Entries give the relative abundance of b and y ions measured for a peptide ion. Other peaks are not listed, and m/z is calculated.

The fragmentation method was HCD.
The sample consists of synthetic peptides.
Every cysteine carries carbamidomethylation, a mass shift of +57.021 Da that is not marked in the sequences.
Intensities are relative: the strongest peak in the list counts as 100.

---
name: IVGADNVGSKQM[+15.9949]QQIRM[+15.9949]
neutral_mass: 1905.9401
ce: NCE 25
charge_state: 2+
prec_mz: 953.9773
mz_values: [213.160, 270.181, 322.154, 435.238, 563.297, 570.288, 669.337, 669.357, 691.356, 726.358, 783.872, 819.390, 847.901, 871.454, 941.505, 966.450, 1181.577, 1238.598]
intensity_values: [13, 15, 26, 21, 15, 19, 36, 36, 15, 100, 24, 13, 95, 55, 16, 26, 18, 64]
ion: ["b2", "b3", "y2", "y3", "y4", "b6", "y11++", "b7", "y5", "y12++", "y13++", "y14++", "y15++", "b16++", "b10", "y7", "y9", "y10"]

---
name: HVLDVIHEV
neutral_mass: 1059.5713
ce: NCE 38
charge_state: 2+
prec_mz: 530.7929
mz_values: [118.086, 237.135, 247.129, 350.219, 356.187, 384.188, 407.732, 465.246, 472.253, 497.272, 564.314, 596.340, 677.398, 711.367, 814.457, 824.451, 923.520]
intensity_values: [5, 100, 2, 24, 1, 82, 14, 68, 4, 8, 82, 4, 60, 3, 1, 9, 3]
ion: ["y1", "b2", "y2", "b3", "y6++", "y3", "b7++", "b4", "b8++", "y4", "b5", "y5", "b6", "y6", "b7", "y7", "y8"]

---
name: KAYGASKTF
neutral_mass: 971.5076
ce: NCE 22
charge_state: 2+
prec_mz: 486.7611
mz_values: [166.086, 200.139, 267.134, 353.698, 363.203, 387.195, 404.222, 482.261, 491.261, 553.298, 578.293, 610.320, 706.388, 773.383, 807.436, 844.420]
intensity_values: [19, 30, 68, 3, 16, 5, 74, 12, 15, 3, 14, 28, 100, 88, 13, 96]
ion: ["y1", "b2", "y2", "b7++", "b3", "y7++", "b8++", "y4", "b5", "y5", "b6", "y6", "b7", "y7", "b8", "y8"]

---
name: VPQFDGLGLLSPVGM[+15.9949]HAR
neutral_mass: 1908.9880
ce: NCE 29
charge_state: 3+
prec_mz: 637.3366
mz_values: [175.119, 192.111, 197.128, 246.156, 265.629, 294.140, 325.187, 343.674, 383.215, 392.200, 435.716, 472.255, 492.258, 530.250, 548.800, 577.311, 587.272, 587.282, 633.853, 644.304, 662.364, 686.340, 719.877, 757.388, 783.393, 793.411, 814.409, 832.927, 857.441, 870.425, 905.967, 927.493, 983.509, 1040.578, 1096.593, 1127.609, 1153.615, 1323.720, 1323.731]
intensity_values: [5, 1, 11, 4, 1, 5, 4, 4, 5, 95, 52, 3, 8, 3, 1, 6, 38, 38, 1, 4, 3, 16, 4, 7, 100, 8, 41, 1, 5, 51, 3, 48, 11, 8, 1, 3, 2, 1, 1]
ion: ["y1", "y3++", "b2", "y2", "y4++", "y5++", "b3", "y6++", "y3", "y7++", "y8++", "b4", "y9++", "y4", "y10++", "y11++", "y5", "b5", "y12++", "b6", "y13++", "y6", "y14++", "b7", "y7", "y15++", "b8", "b16++", "y16++", "y8", "y17++", "b9", "y9", "b10", "y10", "b11", "y11", "y13", "b13"]

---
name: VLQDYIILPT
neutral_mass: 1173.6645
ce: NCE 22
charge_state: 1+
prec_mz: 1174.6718
mz_values: [213.160, 217.118, 330.202, 341.218, 443.286, 456.245, 556.370, 619.309, 719.434, 732.393, 834.461, 845.477, 958.561, 962.519, 1055.614]
intensity_values: [1, 2, 1, 1, 1, 2, 1, 11, 1, 43, 1, 92, 100, 1, 2]
ion: ["b2", "y2", "y3", "b3", "y4", "b4", "y5", "b5", "y6", "b6", "y7", "b7", "b8", "y8", "b9"]

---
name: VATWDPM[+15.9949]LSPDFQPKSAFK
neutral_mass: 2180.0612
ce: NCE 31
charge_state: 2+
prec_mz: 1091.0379
mz_values: [147.113, 171.113, 272.160, 294.181, 365.218, 452.250, 458.240, 573.267, 580.345, 582.806, 626.322, 670.320, 677.398, 682.864, 756.382, 804.908, 817.355, 862.422, 930.439, 952.525, 955.461, 1005.985, 1017.471, 1041.504, 1067.552, 1164.605, 1251.637, 1364.721, 1504.678, 1511.756, 1608.809, 1723.836]
intensity_values: [7, 12, 25, 10, 6, 17, 3, 19, 3, 3, 4, 2, 73, 4, 6, 100, 4, 8, 6, 28, 4, 4, 6, 4, 5, 95, 59, 23, 2, 6, 52, 7]
ion: ["y1", "b2", "b3", "y2", "y3", "y4", "b4", "b5", "y5", "y10++", "y11++", "b6", "y6", "y12++", "y13++", "y14++", "b7", "y15++", "b8", "y8", "y16++", "y17++", "b9", "y18++", "y9", "y10", "y11", "y12", "b13", "y13", "y14", "y15"]